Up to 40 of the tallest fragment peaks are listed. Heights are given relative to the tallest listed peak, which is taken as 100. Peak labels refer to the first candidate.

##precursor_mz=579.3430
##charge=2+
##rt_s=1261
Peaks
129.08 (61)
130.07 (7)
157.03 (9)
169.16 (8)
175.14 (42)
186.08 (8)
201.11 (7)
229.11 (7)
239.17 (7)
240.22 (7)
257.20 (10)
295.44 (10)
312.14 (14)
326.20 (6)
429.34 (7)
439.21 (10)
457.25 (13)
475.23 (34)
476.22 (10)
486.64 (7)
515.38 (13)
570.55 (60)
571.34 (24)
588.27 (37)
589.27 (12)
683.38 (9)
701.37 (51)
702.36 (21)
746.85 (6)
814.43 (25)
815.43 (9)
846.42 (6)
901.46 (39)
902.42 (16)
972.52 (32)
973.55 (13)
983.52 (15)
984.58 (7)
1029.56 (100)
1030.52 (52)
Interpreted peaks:
m/z 175.14: y1
m/z 312.14: y2
m/z 475.23: y3
m/z 588.27: y4
m/z 701.37: y5
m/z 814.43: y6
m/z 901.46: y7
m/z 972.52: y8
m/z 486.64: y8 2+
m/z 1029.56: y9
m/z 515.38: y9 2+
m/z 186.08: b2
m/z 257.20: b3
m/z 457.25: b5
m/z 683.38: b7
m/z 846.42: b8
m/z 983.52: b9
m/z 157.03: y1-H2O
m/z 169.16: b2-NH3
m/z 239.17: b3-H2O
m/z 240.22: b3-NH3
m/z 326.20: b4-H2O
m/z 439.21: b5-H2O
m/z 229.11: a3
m/z 429.34: a5
m/z 570.55: precursor-H2O 2+
m/z 476.22: y3 13C
m/z 589.27: y4 13C
m/z 702.36: y5 13C
m/z 815.43: y6 13C
m/z 902.42: y7 13C
m/z 973.55: y8 13C
m/z 984.58: b9 13C
m/z 1030.52: y9 13C
Rank 1: KGASLLLYHR
Certainty: high
Elemental formula: C53H88N16O13; Intensity explained: 86%; Bonds covered: 9 of 9; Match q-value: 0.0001; Order not fixed by the main ion series: none

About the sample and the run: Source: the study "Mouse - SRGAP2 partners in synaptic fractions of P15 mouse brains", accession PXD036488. The material is from Mus musculus. Conditions of this sample: strain: Swiss; material: brain synaptic membrane fraction; time: postnatal day 15; extract: co-immunoprecipitation, on-bead tryptic digest. The proteins were cleaved with trypsin. MS2 spectra: HCD, acquired on Orbitrap Fusion. MS2 resolution: low (0.5 m/z tolerance).